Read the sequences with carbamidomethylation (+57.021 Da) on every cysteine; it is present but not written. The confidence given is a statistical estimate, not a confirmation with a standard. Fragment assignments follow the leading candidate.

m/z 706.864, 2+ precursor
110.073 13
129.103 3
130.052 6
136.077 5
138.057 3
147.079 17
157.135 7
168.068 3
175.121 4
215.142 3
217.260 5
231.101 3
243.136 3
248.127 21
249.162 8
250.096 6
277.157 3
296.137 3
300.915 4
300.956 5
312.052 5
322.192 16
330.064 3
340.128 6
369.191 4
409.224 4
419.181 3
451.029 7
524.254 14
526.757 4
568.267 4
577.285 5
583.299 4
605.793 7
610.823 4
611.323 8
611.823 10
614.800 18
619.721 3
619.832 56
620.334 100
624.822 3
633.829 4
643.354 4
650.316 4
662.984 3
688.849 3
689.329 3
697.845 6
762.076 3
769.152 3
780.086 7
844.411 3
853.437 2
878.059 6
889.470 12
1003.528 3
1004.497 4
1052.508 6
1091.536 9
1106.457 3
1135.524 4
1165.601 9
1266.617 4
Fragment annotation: immonium H (110.073), y(1)-17 (130.052), y(1) (147.079), a(2) (157.135), y(2)-17 (231.101), y(2) (248.127), internal AHS (296.137), b(3) (322.192), internal HSD (340.128), b(4) (409.224), b(5) (524.254), b(10)^2+ (526.757), b(11)^2+ (583.299), y(11)-18^2+ (605.793), y(11)^2+ (614.800), b(12)-18^2+ (624.822), b(12)^2+ (633.829), y(12)^2+ (650.316), precursor-18^2+ (697.845), y(8) (889.470), y(9) (1004.497), b(10) (1052.508), y(10) (1091.536), b(11) (1165.601)
Hits:
* LAHSDPTKSDITQ	very high, 99%
Mods: none
Chemical formula: C59H97N17O23
Monoisotopic mass: 1411.6943 Da
Explained intensity: 39%
Cleavages seen: 8 of 12
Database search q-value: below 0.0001

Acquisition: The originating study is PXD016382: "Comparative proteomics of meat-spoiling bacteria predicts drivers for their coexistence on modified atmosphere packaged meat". Enzymatic digestion was performed using trypsin. Instrument = Q Exactive HF-X; fragmentation = HCD.